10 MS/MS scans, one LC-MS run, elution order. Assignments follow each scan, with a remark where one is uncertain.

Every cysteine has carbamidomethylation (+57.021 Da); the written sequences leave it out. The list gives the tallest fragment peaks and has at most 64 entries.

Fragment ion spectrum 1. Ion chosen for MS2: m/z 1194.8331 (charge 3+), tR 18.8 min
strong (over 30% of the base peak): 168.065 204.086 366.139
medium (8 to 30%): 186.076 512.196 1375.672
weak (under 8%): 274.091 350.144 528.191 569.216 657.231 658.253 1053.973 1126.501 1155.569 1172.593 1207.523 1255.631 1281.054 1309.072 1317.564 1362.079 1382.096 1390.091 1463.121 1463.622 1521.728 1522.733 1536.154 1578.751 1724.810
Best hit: unidentified

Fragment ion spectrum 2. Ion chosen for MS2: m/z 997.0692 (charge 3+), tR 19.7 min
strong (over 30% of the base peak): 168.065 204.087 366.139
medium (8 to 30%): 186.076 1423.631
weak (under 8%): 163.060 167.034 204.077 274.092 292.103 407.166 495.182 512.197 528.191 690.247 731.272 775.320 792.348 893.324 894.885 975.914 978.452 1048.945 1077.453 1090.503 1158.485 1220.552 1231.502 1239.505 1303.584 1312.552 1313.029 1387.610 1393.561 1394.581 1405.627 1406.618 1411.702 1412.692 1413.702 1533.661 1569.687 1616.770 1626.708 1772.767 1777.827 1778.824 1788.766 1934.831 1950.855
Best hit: NQSVPLSCCR plus an N-glycan near 1769 Da; its composition is open
Assignment confidence: 90%
Competing matches: n/a
Assigned peaks: HexNAc oxonium = 204.087 | HexHexNAc oxonium = 366.139 | HexNAc-2H2O oxonium = 168.065 | HexNAc-H2O oxonium = 186.076 | Y1 = 1423.631 | Y1+Fuc = 1569.687 | y6 = 792.348 | Hex2HexNAc oxonium = 528.191 | Y0 = 1220.552 | Y2 = 1626.708 | HexHexNAcFuc oxonium = 512.197 | Y2+Fuc = 1772.767 | y6-17 = 775.320 | y3 = 495.182 | Y3 = 1788.766 | y8 = 978.452 | Y3^2+ = 894.885 | Y4^2+ = 975.914

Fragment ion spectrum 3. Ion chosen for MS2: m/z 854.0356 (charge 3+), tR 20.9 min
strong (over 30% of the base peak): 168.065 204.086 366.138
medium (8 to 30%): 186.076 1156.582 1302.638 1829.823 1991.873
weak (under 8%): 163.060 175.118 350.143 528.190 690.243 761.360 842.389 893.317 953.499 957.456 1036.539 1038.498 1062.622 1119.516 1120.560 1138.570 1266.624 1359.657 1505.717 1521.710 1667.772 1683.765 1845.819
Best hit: no confident match

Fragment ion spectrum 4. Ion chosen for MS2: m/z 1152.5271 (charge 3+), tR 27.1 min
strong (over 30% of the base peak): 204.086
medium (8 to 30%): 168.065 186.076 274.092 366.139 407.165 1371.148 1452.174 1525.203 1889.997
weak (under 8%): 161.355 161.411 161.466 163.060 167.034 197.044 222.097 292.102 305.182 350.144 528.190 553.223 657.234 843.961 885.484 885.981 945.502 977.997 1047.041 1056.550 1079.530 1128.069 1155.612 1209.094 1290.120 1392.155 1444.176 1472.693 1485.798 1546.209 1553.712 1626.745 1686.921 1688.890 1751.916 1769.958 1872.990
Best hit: VTVRPGESVMVNISAK carrying about 1769 Da of N-glycan of unsettled composition
Assignment confidence: 90%
Competing matches: n/a
Assigned peaks: HexNAc oxonium = 204.086 | HexNAc-H2O oxonium = 186.076 | HexNAc-2H2O oxonium = 168.065 | Y1 = 1889.997 | HexHexNAc oxonium = 366.139 | Y1^2+ = 945.502 | Y5^2+ = 1290.120 | Y4^2+ = 1209.094 | Y2^2+ = 1047.041 | Y3^2+ = 1128.069 | Y0^2+ = 843.961 | Y0 = 1686.921 | Hex2HexNAc oxonium = 528.190 | b11 = 1155.612 | y3 = 305.182 | b10 = 1056.550

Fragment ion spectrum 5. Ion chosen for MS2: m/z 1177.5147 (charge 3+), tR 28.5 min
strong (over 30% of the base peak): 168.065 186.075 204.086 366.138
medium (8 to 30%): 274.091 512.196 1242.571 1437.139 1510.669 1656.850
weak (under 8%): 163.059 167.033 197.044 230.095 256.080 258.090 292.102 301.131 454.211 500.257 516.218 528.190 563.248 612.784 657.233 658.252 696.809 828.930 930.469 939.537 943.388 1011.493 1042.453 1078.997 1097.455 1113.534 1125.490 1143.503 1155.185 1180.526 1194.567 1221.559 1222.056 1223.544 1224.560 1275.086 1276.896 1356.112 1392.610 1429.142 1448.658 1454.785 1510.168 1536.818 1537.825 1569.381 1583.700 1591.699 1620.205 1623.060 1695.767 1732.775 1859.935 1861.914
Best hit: none found

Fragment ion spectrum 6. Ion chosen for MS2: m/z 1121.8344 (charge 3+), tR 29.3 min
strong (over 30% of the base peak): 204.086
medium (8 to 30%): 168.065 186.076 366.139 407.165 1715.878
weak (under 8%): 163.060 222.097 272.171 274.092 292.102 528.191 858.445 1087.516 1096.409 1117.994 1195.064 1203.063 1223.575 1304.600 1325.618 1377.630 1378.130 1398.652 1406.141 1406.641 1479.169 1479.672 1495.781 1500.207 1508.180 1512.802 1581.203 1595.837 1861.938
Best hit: unassigned

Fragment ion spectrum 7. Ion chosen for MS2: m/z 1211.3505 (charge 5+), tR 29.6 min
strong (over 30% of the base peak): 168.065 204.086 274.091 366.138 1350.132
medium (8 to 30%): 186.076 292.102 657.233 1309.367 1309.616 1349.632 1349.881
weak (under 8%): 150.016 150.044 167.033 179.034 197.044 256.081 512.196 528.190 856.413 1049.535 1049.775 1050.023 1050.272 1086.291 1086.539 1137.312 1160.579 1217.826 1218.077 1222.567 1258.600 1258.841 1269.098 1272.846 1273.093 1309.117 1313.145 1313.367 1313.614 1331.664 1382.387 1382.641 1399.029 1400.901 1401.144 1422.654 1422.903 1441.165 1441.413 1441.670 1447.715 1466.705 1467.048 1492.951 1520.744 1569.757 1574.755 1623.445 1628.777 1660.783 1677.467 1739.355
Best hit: unassigned

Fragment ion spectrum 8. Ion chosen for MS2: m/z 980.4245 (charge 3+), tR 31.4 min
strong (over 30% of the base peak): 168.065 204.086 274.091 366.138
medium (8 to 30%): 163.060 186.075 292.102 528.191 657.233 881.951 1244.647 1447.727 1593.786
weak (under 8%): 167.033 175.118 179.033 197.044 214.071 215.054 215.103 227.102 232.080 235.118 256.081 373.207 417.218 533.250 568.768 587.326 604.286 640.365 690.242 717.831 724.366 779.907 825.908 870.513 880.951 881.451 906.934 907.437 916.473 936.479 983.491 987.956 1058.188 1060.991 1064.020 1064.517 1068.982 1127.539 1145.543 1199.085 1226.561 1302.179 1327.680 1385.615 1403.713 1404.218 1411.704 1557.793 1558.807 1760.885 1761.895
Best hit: N(+1694.60)LTFEGPLPEK
Assignment confidence: 90%
Competing matches: n/a
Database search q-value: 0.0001
Assigned peaks: HexNAc oxonium = 204.086 | HexHexNAc oxonium = 366.138 | HexNAc-2H2O oxonium = 168.065 | NeuAc-H2O oxonium = 274.091 | Y1 = 1447.727 | HexNAc-H2O oxonium = 186.075 | NeuAc oxonium = 292.102 | Y1+Fuc = 1593.786 | Y0 = 1244.647 | HexHexNAcNeuAc oxonium = 657.233 | Hex2HexNAc oxonium = 528.191 | y3 = 373.207 | y6 = 640.365 | Y4^2+ = 987.956 | Y5^2+ = 1068.982 | Y3^2+ M+1 = 907.437 | Y2^2+ = 825.908 | Y3^2+ = 906.934 | Y1^2+ = 724.366 | y8 = 916.473 | int(PE) = 227.102

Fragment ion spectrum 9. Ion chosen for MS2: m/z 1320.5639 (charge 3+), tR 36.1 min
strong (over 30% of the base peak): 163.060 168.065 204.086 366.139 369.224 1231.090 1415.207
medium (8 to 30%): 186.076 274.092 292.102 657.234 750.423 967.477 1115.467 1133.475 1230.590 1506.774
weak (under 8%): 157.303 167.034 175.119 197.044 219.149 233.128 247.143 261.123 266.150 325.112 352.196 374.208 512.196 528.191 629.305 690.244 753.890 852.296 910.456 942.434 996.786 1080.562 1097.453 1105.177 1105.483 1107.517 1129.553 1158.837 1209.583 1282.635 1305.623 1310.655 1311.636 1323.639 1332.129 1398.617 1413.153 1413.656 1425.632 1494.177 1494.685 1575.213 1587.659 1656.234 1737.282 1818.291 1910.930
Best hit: no reliable match

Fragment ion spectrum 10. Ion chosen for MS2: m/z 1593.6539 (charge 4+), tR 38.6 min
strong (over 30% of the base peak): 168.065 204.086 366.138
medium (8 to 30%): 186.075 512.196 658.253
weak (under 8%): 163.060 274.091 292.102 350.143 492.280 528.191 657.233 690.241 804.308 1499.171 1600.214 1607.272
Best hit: no reliable match

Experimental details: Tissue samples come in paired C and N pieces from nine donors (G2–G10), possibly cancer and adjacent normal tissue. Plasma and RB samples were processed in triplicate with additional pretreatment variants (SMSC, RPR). Peptides were generated by digestion with trypsin. Fragmentation: HCD.